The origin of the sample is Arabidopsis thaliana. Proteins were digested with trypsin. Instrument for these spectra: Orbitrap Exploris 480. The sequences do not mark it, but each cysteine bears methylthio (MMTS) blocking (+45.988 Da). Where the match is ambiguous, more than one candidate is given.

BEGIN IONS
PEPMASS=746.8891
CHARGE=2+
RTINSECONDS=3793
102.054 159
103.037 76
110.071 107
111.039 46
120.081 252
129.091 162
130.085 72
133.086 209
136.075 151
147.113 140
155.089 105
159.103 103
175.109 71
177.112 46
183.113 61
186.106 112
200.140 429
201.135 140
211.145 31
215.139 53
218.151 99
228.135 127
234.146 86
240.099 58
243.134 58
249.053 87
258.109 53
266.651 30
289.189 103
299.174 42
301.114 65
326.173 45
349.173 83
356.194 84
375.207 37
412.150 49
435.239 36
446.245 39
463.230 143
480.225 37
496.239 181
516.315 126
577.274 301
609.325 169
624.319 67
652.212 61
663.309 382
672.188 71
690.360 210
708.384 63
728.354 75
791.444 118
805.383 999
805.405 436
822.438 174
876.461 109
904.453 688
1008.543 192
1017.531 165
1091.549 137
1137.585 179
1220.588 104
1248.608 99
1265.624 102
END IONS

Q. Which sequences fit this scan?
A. NLQESVNVLFDSK
P(correct): 99%

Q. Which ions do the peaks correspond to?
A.
mz,ion
805.405,y7-NH3
200.140,a2
120.081,imm. F
1008.543,y9
496.239,y4
1137.585,y10
822.438,y7
609.325,y5
102.054,imm. E
147.113,y1
228.135,b2
1248.608,y11-NH3
234.146,y2
356.194,b3
349.173,y3
130.085,y1-NH3
624.319,y11-H2O^2

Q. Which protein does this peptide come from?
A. DNA-directed RNA polymerase I subunit 1 (NRPA1, Q9SVY0), residues 401 to 413; the same sequence is also encoded elsewhere (other genes: 3).

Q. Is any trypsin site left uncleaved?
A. No site was missed.